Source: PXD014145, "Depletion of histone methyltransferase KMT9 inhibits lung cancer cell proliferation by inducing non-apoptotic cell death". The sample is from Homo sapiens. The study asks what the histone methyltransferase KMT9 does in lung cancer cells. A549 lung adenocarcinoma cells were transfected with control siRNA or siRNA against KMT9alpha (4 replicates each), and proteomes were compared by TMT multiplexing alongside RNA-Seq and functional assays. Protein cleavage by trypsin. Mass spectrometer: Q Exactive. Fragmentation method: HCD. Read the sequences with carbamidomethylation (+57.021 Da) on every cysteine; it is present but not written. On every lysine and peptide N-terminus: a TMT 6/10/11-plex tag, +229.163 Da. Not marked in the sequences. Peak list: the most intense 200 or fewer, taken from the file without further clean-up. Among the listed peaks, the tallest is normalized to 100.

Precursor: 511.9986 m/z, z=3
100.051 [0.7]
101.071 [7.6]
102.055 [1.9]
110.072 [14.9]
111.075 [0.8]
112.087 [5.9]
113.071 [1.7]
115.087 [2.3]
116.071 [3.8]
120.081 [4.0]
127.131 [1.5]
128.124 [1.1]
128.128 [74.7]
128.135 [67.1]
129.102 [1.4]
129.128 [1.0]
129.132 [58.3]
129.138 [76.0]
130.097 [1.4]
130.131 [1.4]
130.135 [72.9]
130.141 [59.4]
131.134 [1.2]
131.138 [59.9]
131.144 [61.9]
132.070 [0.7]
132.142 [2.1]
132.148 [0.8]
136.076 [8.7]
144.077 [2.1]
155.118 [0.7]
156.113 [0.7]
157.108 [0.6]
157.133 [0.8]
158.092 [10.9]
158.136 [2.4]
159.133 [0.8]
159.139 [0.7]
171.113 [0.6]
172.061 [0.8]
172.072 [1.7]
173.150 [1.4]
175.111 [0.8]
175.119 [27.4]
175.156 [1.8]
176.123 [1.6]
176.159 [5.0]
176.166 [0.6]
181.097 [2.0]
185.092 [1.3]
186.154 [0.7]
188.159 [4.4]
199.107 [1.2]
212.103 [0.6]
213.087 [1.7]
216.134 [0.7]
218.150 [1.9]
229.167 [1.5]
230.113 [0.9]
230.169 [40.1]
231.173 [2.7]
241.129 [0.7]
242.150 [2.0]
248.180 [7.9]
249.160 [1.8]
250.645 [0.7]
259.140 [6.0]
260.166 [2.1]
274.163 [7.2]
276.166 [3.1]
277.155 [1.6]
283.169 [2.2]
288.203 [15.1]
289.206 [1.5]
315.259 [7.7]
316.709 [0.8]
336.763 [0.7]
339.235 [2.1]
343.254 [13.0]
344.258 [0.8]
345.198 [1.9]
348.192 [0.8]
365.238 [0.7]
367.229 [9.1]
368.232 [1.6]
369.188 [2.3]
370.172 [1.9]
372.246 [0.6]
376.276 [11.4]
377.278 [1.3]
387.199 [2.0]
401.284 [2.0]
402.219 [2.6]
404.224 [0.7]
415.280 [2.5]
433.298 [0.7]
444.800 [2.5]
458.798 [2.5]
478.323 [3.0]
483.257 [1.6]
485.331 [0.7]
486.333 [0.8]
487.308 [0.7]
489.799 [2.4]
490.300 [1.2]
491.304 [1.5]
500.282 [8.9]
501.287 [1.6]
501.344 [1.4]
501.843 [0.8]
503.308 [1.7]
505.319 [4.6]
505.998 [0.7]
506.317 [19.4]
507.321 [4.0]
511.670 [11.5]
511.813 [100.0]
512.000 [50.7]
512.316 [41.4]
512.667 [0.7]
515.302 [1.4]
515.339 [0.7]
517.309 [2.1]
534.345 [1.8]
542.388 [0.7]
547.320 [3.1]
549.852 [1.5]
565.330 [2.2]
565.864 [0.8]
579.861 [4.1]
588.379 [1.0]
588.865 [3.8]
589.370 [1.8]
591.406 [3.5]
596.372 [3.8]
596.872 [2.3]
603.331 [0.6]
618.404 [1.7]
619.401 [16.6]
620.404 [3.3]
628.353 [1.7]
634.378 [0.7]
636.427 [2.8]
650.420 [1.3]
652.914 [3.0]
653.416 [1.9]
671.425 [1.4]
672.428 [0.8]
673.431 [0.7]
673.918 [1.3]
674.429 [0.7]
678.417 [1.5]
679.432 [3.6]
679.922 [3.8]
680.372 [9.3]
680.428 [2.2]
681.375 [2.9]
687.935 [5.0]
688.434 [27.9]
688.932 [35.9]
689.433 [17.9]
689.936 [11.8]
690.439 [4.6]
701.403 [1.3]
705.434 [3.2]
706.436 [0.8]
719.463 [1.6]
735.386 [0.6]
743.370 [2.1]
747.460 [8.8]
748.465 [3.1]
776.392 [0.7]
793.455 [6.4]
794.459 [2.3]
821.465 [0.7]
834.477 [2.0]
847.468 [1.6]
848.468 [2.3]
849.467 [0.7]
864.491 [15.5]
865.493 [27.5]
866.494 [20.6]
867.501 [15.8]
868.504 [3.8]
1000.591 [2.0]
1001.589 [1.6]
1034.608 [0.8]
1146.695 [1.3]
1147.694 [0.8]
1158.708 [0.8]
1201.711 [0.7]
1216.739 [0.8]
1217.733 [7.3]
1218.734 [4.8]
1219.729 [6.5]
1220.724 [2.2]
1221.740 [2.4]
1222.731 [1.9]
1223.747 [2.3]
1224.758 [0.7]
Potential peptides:
* LKESLEK [85%]
Elemental formula: C61[13C]12H127N12[15N]3O19
Calculated mass: 1532.9746 Da
Explained intensity: 48%
Cleavages seen: 6 of 6
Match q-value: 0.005
Species: Homo sapiens
Residues whose order the peaks leave open: none
Peaks accounted for: 376.28 -> y1 | 505.32 -> y2 | 618.40 -> y3 | 705.43 -> y4 | 834.48 -> y5 | 596.37 -> y6 2+ | 343.25 -> b1 | 415.28 -> b3 2+ | 458.80 -> b4 2+ | 515.34 -> b5 2+ | 1158.71 -> b6 | 579.86 -> b6 2+ | 487.31 -> y2-H2O | 315.26 -> a1 | 506.00 -> prec-H2O 3+ | 512.00 -> prec 3+ | 102.06 -> imm E | 230.17 -> whole tag | 127.13 -> reporter ion | 128.12 -> reporter ion | 128.13 -> reporter ion | 128.14 -> reporter ion | 129.13 -> reporter ion | 129.13 -> reporter ion | 129.14 -> reporter ion | 130.13 -> reporter ion | 130.14 -> reporter ion | 130.14 -> reporter ion | 131.13 -> reporter ion | 131.14 -> reporter ion | 131.14 -> reporter ion | 132.14 -> reporter ion iso1 | 132.15 -> reporter ion iso1 | 231.17 -> whole tag iso1 | 344.26 -> b1 iso1 | 377.28 -> y1 iso1 | 596.87 -> y6 2+ iso1 | 706.44 -> y4 iso1